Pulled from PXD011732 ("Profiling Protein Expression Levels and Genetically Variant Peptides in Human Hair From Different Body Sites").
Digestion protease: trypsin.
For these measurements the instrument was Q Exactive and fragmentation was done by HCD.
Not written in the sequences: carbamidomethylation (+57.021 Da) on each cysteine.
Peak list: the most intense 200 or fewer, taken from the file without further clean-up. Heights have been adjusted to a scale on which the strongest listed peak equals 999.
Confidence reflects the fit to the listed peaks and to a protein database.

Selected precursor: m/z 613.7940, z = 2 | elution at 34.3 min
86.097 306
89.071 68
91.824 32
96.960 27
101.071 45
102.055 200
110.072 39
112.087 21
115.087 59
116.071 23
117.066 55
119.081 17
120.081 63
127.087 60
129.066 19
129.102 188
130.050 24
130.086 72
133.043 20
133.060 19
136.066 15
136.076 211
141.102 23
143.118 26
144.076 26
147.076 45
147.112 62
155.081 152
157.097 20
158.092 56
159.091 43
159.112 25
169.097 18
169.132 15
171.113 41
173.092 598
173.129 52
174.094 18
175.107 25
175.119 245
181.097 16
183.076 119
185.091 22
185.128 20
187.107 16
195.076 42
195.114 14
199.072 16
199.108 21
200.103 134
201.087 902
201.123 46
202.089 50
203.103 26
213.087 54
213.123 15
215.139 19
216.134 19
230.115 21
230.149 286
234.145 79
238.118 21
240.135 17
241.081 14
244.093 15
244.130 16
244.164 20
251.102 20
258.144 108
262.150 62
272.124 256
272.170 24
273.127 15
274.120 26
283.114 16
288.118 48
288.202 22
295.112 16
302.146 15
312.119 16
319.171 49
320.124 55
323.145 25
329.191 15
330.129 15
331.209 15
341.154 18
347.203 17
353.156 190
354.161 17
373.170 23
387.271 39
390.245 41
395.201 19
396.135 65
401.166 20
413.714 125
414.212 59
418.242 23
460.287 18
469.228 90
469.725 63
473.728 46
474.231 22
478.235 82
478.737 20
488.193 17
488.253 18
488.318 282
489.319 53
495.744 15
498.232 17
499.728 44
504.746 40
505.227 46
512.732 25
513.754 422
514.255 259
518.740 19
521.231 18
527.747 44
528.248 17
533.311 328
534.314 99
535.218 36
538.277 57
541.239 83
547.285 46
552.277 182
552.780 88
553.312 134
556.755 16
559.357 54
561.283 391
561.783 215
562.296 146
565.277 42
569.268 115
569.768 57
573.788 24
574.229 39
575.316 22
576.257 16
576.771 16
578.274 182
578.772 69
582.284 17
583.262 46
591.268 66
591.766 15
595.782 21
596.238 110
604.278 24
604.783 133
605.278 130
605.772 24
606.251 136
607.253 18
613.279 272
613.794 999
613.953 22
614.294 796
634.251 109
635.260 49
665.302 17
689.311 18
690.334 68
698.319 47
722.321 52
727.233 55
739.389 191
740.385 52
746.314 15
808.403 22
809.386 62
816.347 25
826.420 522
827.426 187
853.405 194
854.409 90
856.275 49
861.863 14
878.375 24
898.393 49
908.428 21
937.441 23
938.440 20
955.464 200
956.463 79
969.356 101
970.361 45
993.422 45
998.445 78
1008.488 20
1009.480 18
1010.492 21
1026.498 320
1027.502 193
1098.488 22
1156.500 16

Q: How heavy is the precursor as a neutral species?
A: Taking the proton mass 1.00728 off the m/z and then multiplying by 2 gives 1225.573 Da.

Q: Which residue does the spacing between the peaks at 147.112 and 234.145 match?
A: The two peaks differ by 87.033; this matches serine (S), residue mass 87.032.

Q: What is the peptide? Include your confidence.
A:
1. AEAESWYRSK: 99%

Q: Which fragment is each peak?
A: 102.06: immonium E; 112.09: immonium R-NH3; 129.10: y1-H2O; 130.09: y1-NH3; 136.08: immonium Y; 147.11: y1; 159.09: immonium W; 173.09: a2; 174.09: a2 M+1; 183.08: b2-H2O; 201.09: b2; 202.09: b2 M+1; 216.13: y2-H2O; 234.15: y2; 244.13: a3; 272.12: b3; 273.13: b3 M+1; 274.12: int SW; 288.12: int AES; 312.12: int EAE-H2O; 330.13: int EAE; 373.17: a4; 390.25: y3; 401.17: b4; 413.71: y6++; 414.21: y6++ M+1; 469.23: y7-H2O++; 478.24: y7++; 478.74: y7++ M+1; 504.75: y8-H2O++; 513.75: y8++; 514.26: y8++ M+1; 553.31: y4; 569.27: y9-H2O++; 569.77: y9-H2O++ M+1; 578.27: y9++; 578.77: y9++ M+1; 604.78: precursor-H2O++; 613.79: precursor++; 614.29: precursor++ M+1; 739.39: y5; 740.39: y5 M+1; 808.40: y6-H2O; 809.39: y6-NH3; 826.42: y6; 827.43: y6 M+1; 955.46: y7; 956.46: y7 M+1; 1008.49: y8-H2O; 1026.50: y8; 1027.50: y8 M+1